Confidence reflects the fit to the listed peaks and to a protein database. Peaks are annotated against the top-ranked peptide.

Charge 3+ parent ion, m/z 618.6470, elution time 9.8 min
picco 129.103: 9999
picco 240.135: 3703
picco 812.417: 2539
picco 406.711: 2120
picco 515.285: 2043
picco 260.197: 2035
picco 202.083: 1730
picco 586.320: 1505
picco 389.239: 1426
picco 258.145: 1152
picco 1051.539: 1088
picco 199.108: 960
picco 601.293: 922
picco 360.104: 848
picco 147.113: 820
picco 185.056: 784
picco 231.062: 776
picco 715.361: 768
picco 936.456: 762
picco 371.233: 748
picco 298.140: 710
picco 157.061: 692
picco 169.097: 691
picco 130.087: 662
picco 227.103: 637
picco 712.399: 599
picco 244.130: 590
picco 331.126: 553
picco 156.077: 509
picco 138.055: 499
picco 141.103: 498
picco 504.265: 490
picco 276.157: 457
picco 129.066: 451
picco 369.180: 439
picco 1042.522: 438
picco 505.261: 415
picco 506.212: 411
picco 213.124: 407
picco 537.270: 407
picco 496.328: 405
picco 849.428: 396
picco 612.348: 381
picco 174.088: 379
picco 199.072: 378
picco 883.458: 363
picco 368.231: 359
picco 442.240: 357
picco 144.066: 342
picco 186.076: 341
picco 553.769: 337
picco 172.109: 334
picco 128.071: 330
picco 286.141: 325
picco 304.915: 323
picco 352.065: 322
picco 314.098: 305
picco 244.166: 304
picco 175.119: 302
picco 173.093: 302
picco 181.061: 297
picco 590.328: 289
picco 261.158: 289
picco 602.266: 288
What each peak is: y1-H2O+ 129.103, y1-NH3+ 130.087, y1+ 147.113, a2+ 174.088, b2-NH3+ 185.056, b2+ 202.083, int(PAA) 240.135, y5++ 258.145, y2+ 276.157, int(APE) 298.140, b3-NH3+ 314.098, b3+ 331.126, int(KPAA) 368.231, int(AAPE) 369.180, y8++ 406.711, y5+ 515.285, int(PAAPEA) 537.270, y6+ 586.320, y12++ 590.328, y7+ 715.361, y8+ 812.417, y9+ 883.458, b10+ 1042.522, y11+ 1051.539
Candidate: SNESEKKPAAPEAPAAEK (0.99)
Matched intensity: 61%
Cleavages seen: 11 of 17
Source protein: Uncharacterized protein (HERILL_LOCUS12798, A0A7R8YZB4)
Protein positions: 335-352
Neutral mass: 1852.919 Da
Residues the ladder does not order: S1-N2, S4-K6, P8-A9, P14-A16

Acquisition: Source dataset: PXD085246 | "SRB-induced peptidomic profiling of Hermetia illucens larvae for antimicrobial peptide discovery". The specimen is from Hermetia illucens. Conditions of this sample: material: whole larvae; time: fifth-instar larvae, 24 h after challenge; treatment: untreated control; extract: 8 M urea lysate, ultrafiltration filtrate (peptides). Digestion enzyme: none used. Spectra from Q Exactive HF-X, fragmentation method HCD.